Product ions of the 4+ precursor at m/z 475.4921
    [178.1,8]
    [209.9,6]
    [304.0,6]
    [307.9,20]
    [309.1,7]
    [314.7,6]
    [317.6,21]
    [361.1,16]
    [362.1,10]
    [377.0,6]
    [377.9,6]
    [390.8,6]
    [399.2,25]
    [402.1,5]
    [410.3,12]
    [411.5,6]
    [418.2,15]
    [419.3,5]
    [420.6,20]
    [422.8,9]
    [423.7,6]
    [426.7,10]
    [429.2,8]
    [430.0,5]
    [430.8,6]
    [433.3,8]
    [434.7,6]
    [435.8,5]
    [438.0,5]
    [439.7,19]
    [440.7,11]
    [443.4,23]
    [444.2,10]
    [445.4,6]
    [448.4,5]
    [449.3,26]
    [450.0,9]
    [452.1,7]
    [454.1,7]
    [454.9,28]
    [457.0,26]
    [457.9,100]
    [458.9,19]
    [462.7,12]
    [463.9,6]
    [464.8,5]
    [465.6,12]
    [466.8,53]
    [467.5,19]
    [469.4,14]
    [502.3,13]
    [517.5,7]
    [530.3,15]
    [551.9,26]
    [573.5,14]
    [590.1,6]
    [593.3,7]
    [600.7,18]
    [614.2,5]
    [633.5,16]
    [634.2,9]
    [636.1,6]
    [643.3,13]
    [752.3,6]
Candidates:
1. ERPNHYVYPEPVKDR: 99%
Modifications: none
Elemental formula: C85H127N25O25
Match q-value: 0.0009
Interpreted peaks: 418.2: y3, 517.5: y4, 614.2: y5, 307.9: y5^2+, 420.6: y7^2+, 502.3: y8^2+, 551.9: y9^2+, 633.5: y10^2+, 422.8: y10^3+, 317.6: b5^2+, 399.2: b6^2+, 530.3: b8^2+, 643.3: b10^2+, 634.2: b5 or b10-H2O^2+, 419.3: y3 isotope

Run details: Derived from Pieris rapae rapae. Proteolysis was carried out with trypsin. Instrument: Orbitrap Fusion Lumos (fragmentation by CID). The fragment scans are low resolution (about ±0.5 m/z).